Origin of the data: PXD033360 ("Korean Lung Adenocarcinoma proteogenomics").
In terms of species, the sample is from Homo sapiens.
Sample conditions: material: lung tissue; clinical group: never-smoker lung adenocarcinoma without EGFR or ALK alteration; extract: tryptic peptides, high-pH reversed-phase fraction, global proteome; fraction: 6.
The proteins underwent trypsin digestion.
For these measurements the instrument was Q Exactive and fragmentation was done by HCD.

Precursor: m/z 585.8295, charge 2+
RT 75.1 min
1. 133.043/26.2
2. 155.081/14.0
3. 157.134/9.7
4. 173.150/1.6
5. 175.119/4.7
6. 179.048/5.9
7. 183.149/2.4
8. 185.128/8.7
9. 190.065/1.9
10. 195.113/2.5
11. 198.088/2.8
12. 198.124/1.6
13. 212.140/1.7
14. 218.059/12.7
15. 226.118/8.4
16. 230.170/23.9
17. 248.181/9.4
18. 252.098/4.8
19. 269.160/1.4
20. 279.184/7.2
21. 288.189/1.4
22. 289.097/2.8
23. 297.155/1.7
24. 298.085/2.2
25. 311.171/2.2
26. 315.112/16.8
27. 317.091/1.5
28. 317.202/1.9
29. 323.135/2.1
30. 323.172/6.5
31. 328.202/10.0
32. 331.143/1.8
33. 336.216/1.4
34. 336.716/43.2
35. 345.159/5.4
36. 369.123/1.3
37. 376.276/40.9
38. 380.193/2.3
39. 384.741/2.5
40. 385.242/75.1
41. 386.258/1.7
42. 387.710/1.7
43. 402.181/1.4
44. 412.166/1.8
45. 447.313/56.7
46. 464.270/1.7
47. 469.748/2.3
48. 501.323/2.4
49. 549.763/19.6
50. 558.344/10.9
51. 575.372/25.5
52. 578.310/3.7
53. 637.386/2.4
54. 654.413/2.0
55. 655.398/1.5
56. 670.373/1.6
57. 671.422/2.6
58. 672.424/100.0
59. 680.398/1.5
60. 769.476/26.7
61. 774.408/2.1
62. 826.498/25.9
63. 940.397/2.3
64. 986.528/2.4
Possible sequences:
#1 IAC[+57.0215]GPPQAK[+229.1629], 99%
Mods: carbamidomethylation on C3 and a TMT 6/10/11-plex tag on K9 | Chemical formula: C48[13C]4H88N13[15N]O14S | Calculated mass: 1169.6430 Da | Intensity explained: 84% | Backbone bonds with an ion: 7 of 8 | Organism: Homo sapiens | Residues whose order the peaks leave open: I1-A2
Peak identities:
1. 133.043/26.2 Imm-C(cam)
2. 155.081/14.0 internal GP
3. 157.134/9.7 a2
4. 173.150/1.6 unassigned
5. 175.119/4.7 unassigned
6. 179.048/5.9 unassigned
7. 183.149/2.4 unassigned
8. 185.128/8.7 b2
9. 190.065/1.9 internal C[+57.0215]G-28
10. 195.113/2.5 internal PP
11. 198.088/2.8 unassigned
12. 198.124/1.6 internal PQ-28
13. 212.140/1.7 unassigned
14. 218.059/12.7 internal C[+57.0215]G
15. 226.118/8.4 internal PQ
16. 230.170/23.9 intact tag
17. 248.181/9.4 unassigned
18. 252.098/4.8 unassigned
19. 269.160/1.4 unassigned
20. 279.184/7.2 unassigned
21. 288.189/1.4 unassigned
22. 289.097/2.8 internal AC[+57.0215]G
23. 297.155/1.7 internal PQA
24. 298.085/2.2 unassigned
25. 311.171/2.2 unassigned
26. 315.112/16.8 internal C[+57.0215]GP
27. 317.091/1.5 unassigned
28. 317.202/1.9 unassigned
29. 323.135/2.1 unassigned
30. 323.172/6.5 internal PPQ
31. 328.202/10.0 y4-17^2
32. 331.143/1.8 unassigned
33. 336.216/1.4 unassigned
34. 336.716/43.2 y4^2
35. 345.159/5.4 b3
36. 369.123/1.3 unassigned
37. 376.276/40.9 y1
38. 380.193/2.3 internal GPPQ
39. 384.741/2.5 unassigned
40. 385.242/75.1 y5^2
41. 386.258/1.7 unassigned
42. 387.710/1.7 unassigned
43. 402.181/1.4 b4
44. 412.166/1.8 internal C[+57.0215]GPP
45. 447.313/56.7 y2
46. 464.270/1.7 unassigned
47. 469.748/2.3 unassigned
48. 501.323/2.4 unassigned
49. 549.763/19.6 unassigned
50. 558.344/10.9 y3-17
51. 575.372/25.5 y3
52. 578.310/3.7 unassigned
53. 637.386/2.4 unassigned
54. 654.413/2.0 y4-18
55. 655.398/1.5 y4-17
56. 670.373/1.6 unassigned
57. 671.422/2.6 unassigned
58. 672.424/100.0 y4
59. 680.398/1.5 unassigned
60. 769.476/26.7 y5
61. 774.408/2.1 unassigned
62. 826.498/25.9 y6
63. 940.397/2.3 unassigned
64. 986.528/2.4 y7